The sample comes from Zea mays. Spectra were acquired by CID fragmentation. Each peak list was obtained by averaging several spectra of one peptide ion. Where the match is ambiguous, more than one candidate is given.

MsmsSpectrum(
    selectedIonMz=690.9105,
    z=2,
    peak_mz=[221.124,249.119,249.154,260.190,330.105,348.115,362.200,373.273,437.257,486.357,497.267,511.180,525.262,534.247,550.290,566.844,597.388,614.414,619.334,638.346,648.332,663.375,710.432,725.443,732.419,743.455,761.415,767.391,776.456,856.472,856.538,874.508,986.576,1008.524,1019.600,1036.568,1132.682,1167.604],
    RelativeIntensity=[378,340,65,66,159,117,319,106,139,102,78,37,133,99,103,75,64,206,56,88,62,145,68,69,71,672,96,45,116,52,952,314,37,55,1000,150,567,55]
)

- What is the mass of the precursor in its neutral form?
  With 1.00728 as the proton mass, (m/z − 1.00728) × 2 = 1379.806 Da.

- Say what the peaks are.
  260.190 -> y(2), 373.273 -> y(3), 486.357 -> y(4), 614.414 -> y(5), 743.455 -> y(6), 856.538 -> y(7), 1019.600 -> y(8), 1132.682 -> y(9), 566.844 -> y(9) 2+, 249.119 -> b(2), 362.200 -> b(3), 525.262 -> b(4), 638.346 -> b(5), 767.391 -> b(6), 1008.524 -> b(8), 597.388 -> y(5)-NH3, 725.443 -> y(6)-H2O, 221.124 -> a(2), 497.267 -> a(4), 534.247 -> internal YLEQ

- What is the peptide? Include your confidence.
  1) TFLYLEQLLLK, 0.99

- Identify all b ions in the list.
  b2, b3, b4, b5, b6 and b8.

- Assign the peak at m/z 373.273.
  The peak at m/z 373.273 is y(3): the last 3 residues (LLK), charge 1+.

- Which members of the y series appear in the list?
  y2, y3, y4, y5, y6, y7, y8 and y9.

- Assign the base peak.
  m/z 1019.600 is assigned as y(8), that is, the last 8 residues (YLEQLLLK), charge 1+.